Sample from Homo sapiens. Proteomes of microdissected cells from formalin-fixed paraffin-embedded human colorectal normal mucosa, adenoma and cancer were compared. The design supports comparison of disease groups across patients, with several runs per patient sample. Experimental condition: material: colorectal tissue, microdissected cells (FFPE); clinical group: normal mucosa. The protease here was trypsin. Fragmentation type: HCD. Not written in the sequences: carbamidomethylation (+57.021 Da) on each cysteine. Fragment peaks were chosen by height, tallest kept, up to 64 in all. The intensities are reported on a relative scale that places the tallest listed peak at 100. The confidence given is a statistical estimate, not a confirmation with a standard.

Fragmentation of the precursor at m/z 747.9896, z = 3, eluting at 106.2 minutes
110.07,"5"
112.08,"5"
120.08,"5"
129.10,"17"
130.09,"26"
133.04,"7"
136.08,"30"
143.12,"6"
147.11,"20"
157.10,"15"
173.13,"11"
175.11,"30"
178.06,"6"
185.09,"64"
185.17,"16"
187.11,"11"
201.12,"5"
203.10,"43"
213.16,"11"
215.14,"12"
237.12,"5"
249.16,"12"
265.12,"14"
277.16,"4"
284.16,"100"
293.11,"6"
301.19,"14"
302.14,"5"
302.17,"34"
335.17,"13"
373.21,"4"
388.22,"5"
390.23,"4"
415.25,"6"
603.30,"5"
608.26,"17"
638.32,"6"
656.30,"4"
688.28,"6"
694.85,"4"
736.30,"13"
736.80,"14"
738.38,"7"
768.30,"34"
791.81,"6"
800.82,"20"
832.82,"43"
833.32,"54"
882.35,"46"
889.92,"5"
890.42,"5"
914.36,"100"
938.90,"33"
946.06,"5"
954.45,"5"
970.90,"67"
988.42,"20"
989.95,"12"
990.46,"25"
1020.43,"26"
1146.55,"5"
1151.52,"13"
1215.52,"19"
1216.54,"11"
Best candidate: TTVLYECCPGYM(ox)RMEGMK
Estimated confidence: 0.55
Alternatives: TTVLYECCPGYMRM(ox)EGMK [0.40]
The site of the modification is ambiguous.
Protein: Periostin (POSTN, Q15063)
Peaks accounted for (first sequence): y1-H2O (129.10); y1-NH3 (130.09); immonium C(cam) (133.04); immonium Y (136.08); y1 (147.11); internal TV-CO (173.13); a2 (175.11); b2-H2O (185.09); internal VL-CO (185.17); internal TV (201.12); b2 (203.10); internal VL (213.16); internal LY-CO (249.16); internal YE-CO (265.12); internal LY (277.16); b3-H2O (284.16); internal YE (293.11); b3 (302.17); y3 (335.17); b4 (415.25); y10++ (608.26); y11++ (688.28); y12-CH4SO++ (736.30); y12++ (768.30); y13-CH4SO++ (800.82); y13++ (832.82); y13++ iso1 (833.32); y14-CH4SO++ (882.35); y14++ (914.36); y15-CH4SO++ (938.90); y15++ (970.90); y16++ (1020.43); y10 (1215.52)